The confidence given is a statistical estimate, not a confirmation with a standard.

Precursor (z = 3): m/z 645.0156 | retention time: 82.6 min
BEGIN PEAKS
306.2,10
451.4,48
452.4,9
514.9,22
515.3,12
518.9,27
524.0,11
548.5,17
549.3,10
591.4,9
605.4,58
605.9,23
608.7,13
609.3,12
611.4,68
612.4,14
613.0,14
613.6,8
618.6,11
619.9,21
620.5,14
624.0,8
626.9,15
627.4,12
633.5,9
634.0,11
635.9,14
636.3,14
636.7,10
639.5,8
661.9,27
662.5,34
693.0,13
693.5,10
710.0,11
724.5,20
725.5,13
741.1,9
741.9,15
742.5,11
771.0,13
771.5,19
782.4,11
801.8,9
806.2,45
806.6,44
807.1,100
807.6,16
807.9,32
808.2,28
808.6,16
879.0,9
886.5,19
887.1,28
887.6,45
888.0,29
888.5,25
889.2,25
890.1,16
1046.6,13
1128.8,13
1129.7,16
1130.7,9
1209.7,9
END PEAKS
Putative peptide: (+304.21)-TSFVGSYYLC(+57.02)K(+304.21) (confidence 90%)
Modified residues: a TMTpro tag on the N-terminus, carbamidomethylation on C10 and a TMTpro tag on K11 | Formula: C77[13C]14H139N15[15N]4O24S | Theoretical neutral mass: 1932.0312 Da | Mass error: -3.2 ppm | Backbone bonds with an ion: 4 of 10 | Observed mass: 1932.025 Da | Order not shown by the fragments: T1-Y7
Marked peaks:
BEGIN PEAKS
306.2,10 unknown
451.4,48 y1
452.4,9 y1 13C
514.9,22 b7-H2O(2+)
515.3,12 unknown
518.9,27 unknown
524.0,11 b7(2+)
548.5,17 unknown
549.3,10 unknown
591.4,9 unknown
605.4,58 b8(2+)
605.9,23 unknown
608.7,13 unknown
609.3,12 unknown
611.4,68 y2
612.4,14 y2 13C
613.0,14 unknown
613.6,8 unknown
618.6,11 unknown
619.9,21 unknown
620.5,14 unknown
624.0,8 unknown
626.9,15 unknown
627.4,12 unknown
633.5,9 unknown
634.0,11 unknown
635.9,14 unknown
636.3,14 unknown
636.7,10 unknown
639.5,8 unknown
661.9,27 b9(2+)
662.5,34 unknown
693.0,13 unknown
693.5,10 unknown
710.0,11 unknown
724.5,20 y3
725.5,13 unknown
741.1,9 unknown
741.9,15 b10(2+)
742.5,11 unknown
771.0,13 unknown
771.5,19 unknown
782.4,11 unknown
801.8,9 unknown
806.2,45 unknown
806.6,44 unknown
807.1,100 unknown
807.6,16 unknown
807.9,32 unknown
808.2,28 unknown
808.6,16 unknown
879.0,9 unknown
886.5,19 unknown
887.1,28 unknown
887.6,45 y4
888.0,29 unknown
888.5,25 unknown
889.2,25 unknown
890.1,16 unknown
1046.6,13 b7
1128.8,13 unknown
1129.7,16 unknown
1130.7,9 unknown
1209.7,9 b8
END PEAKS

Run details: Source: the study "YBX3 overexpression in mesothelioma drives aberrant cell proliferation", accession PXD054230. Derived from Homo sapiens. The sample: material: cultured cells; extract: OOPS interface (RNA-bound proteins); mixed conditions: mesothelioma patient-derived cell lines 7T, 8T, 13T and healthy primary control cells. The enzyme used for digestion was trypsin. Precursors were fragmented using CID; instrument: Orbitrap Fusion Lumos. The fragment scans are low resolution (about ±0.5 m/z).